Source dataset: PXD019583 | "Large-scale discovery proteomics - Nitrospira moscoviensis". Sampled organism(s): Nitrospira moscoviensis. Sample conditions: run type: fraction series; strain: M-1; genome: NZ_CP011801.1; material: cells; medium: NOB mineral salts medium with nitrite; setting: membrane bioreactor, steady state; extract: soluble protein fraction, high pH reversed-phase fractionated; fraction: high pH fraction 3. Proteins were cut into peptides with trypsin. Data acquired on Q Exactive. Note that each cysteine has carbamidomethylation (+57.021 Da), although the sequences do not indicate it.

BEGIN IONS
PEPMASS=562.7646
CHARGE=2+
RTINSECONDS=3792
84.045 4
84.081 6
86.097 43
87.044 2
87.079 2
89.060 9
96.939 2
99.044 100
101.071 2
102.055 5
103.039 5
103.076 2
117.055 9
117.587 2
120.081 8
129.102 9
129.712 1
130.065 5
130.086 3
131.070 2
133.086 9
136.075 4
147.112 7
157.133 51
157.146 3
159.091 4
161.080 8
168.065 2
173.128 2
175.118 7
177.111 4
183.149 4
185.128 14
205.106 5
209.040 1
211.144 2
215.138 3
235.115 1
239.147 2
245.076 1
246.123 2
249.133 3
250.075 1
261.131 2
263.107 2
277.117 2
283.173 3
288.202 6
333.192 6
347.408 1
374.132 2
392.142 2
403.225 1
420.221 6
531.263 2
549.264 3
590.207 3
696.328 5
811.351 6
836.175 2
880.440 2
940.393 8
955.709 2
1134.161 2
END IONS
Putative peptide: ALEDFESWK, probability 0.99
PTMs: none; Error: -3.5 ppm; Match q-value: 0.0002; Organism: Nitrospira moscoviensis; Observed mass: 1123.515 Da
Annotated peaks:
84.05: immonium E-H2O
84.08: immonium K-NH3
86.10: immonium L/I
102.06: immonium E
120.08: immonium F
129.10: y1-H2O
130.09: y1-NH3
147.11: y1
157.13: a2
159.09: immonium W
185.13: b2
333.19: y2
374.13: internal EDF-H2O
392.14: internal EDF
420.22: y3
531.26: y4-H2O
549.26: y4
696.33: y5
811.35: y6
940.39: y7